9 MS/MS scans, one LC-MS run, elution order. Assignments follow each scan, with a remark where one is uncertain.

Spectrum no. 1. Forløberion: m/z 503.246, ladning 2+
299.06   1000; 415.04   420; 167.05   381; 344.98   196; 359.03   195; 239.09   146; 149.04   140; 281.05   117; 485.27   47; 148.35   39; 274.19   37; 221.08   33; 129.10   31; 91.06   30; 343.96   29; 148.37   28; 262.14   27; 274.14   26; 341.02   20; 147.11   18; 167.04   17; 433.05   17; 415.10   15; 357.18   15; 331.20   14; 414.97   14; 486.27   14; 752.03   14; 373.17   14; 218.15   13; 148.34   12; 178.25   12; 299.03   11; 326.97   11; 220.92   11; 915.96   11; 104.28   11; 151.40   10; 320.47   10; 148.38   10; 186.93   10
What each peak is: none
Top hit: none found

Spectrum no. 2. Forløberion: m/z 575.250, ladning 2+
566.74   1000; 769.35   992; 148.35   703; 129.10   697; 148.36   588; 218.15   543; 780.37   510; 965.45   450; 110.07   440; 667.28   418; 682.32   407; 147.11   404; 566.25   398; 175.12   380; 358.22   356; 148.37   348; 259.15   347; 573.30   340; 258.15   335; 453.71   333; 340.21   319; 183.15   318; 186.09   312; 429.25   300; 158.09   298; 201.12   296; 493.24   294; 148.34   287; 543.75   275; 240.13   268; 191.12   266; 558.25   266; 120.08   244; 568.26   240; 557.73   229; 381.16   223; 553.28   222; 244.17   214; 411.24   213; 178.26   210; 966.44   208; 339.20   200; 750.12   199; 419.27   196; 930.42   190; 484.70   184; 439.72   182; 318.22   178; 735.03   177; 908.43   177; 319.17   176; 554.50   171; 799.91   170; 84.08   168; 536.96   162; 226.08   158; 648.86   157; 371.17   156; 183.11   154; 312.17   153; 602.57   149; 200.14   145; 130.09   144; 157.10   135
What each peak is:
566.74 parent-NH3²⁺
769.35 y7
110.07 Imm-H
682.32 y6
566.25 parent-H2O²⁺
175.12 y1
453.71 y8²⁺
158.09 y1-NH3
381.16 b3
553.28 y5
319.17 y3
226.08 b2-H2O
Top hit: [Acetyl]-SNHSEAYGSR, probability 0.85
Backbone bonds with an ion: 6 of 9

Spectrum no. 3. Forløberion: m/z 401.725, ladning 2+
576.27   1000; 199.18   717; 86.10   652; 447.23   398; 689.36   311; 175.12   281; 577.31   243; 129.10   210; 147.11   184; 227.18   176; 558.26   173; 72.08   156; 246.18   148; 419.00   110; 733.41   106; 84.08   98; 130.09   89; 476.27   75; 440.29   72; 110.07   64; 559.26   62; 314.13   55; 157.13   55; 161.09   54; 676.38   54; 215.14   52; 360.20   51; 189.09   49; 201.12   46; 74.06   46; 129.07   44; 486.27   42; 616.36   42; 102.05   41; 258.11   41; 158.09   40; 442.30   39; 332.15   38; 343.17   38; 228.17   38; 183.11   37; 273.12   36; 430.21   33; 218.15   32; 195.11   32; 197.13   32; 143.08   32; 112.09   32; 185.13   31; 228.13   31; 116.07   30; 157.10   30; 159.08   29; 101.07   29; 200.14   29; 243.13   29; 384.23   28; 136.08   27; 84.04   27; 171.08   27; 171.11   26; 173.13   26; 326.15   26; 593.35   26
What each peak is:
576.27 y5
199.18 a2
86.10 Imm-L/I
447.23 y4
689.36 y6
175.12 y1
227.18 b2
558.26 y5-H2O
215.14 internal LE-CO
360.20 y3
102.05 Imm-E
158.09 y1-NH3
343.17 y3-NH3
273.12 internal SGQ
430.21 y4-NH3
112.09 Imm-R-NH3
101.07 Imm-Q
243.13 internal LE
84.04 Imm-E-H2O
Top hit: LLESGQR, probability 0.85
Backbone bonds with an ion: 5 of 6

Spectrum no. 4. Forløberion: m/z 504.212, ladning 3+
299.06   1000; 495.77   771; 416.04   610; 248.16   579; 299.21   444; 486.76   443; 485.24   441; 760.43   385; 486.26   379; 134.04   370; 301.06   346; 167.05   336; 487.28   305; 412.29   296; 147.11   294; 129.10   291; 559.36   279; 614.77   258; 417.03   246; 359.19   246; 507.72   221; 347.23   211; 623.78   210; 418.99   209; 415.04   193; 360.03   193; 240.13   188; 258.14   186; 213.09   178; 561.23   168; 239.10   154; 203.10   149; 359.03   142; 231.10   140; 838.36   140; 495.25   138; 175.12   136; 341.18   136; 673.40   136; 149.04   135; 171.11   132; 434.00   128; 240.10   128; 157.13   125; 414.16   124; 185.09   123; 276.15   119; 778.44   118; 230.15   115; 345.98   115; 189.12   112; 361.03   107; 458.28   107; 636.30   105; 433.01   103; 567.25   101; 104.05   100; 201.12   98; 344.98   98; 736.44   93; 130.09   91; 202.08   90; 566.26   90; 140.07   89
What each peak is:
134.04 y1
614.77 b11-H2O²⁺
359.19 a3
507.72 b9-H2O²⁺
623.78 b11²⁺
258.14 b4²⁺
231.10 a2
185.09 b3-H2O²⁺
104.05 Imm-M
566.26 b10²⁺
Top hit: EEKKDTEGDVDMD, probability 0.55

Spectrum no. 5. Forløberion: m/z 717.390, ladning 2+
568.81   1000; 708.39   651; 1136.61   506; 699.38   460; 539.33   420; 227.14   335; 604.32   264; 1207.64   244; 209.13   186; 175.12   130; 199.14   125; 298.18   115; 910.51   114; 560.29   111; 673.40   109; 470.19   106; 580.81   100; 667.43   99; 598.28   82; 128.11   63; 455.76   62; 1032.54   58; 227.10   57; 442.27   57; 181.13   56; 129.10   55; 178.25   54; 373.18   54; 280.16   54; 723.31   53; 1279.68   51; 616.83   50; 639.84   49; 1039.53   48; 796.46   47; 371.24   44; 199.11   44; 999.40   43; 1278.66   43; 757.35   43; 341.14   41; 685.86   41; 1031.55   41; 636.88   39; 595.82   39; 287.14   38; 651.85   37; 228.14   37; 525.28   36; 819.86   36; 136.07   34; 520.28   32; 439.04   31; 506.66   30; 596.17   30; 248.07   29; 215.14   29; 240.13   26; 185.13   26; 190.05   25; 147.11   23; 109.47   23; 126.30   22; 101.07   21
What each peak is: none
Top hit: no confident match

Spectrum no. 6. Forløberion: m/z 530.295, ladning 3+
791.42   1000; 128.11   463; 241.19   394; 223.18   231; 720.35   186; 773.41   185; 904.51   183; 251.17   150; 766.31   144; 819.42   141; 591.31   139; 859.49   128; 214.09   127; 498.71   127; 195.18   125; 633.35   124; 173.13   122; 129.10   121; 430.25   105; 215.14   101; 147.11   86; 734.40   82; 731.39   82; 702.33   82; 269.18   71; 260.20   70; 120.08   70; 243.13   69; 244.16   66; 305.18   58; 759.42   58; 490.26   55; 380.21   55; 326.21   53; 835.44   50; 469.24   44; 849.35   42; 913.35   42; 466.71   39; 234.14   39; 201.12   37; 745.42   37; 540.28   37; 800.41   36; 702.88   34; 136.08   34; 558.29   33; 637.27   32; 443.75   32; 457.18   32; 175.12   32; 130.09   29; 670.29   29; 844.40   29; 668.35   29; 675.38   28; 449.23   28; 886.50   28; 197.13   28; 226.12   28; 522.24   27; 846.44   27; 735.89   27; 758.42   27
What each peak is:
859.49 y6
430.25 y6²⁺
731.39 y5
120.08 Imm-F
759.42 y12²⁺
702.88 y11²⁺
136.08 Imm-Y
175.12 y1
Top hit: AIAKMNTKFYFVR, probability 0.35

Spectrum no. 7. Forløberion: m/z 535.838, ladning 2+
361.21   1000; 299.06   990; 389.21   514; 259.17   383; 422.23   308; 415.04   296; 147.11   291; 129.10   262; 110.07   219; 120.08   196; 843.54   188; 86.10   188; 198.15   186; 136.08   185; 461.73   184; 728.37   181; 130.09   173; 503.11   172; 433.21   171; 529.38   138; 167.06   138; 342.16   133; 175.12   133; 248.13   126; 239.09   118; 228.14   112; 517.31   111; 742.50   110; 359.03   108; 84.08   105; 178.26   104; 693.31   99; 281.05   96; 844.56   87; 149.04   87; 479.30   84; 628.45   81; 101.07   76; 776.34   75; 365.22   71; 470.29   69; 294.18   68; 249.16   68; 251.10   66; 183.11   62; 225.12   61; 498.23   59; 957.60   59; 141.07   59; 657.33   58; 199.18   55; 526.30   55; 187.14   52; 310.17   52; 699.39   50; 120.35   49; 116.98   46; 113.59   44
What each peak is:
843.54 y7
86.10 Imm-L/I
529.38 y4
175.12 y1
228.14 b2
742.50 y6
84.08 Imm-K-NH3
479.30 y8²⁺
628.45 y5
470.29 y8-H2O²⁺
957.60 y8
Top hit: LNTNVILKR, probability 0.90
Backbone bonds with an ion: 6 of 8

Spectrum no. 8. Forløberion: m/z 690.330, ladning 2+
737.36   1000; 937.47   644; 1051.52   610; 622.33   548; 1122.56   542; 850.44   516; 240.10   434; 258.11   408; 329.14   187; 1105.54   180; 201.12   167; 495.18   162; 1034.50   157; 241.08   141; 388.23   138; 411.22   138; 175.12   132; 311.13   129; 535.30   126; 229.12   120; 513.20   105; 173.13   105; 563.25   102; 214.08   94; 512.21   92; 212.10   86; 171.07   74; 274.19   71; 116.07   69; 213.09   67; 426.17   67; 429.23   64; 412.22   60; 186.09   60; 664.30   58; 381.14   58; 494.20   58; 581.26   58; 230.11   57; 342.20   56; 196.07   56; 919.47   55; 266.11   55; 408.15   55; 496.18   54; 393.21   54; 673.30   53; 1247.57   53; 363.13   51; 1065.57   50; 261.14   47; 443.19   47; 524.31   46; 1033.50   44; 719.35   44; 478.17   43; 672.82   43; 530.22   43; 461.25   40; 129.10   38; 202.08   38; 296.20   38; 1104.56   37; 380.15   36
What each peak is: none
Top hit: no reliable match

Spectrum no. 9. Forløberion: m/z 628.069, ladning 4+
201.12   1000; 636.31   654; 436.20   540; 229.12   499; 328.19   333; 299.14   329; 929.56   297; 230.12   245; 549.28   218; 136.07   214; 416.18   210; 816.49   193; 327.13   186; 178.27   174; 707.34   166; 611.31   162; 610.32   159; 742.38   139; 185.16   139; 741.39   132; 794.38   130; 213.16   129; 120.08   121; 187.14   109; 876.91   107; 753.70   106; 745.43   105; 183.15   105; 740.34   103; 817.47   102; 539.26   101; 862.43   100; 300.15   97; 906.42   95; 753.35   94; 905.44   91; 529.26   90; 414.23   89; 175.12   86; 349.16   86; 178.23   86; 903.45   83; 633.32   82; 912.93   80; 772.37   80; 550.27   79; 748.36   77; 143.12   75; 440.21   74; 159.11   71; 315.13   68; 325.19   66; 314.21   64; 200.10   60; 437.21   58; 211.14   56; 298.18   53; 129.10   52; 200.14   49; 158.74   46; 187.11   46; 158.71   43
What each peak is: none
Top hit: none found

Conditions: The peptides come from proteins digested with trypsin. For these spectra the fragmentation method was HCD.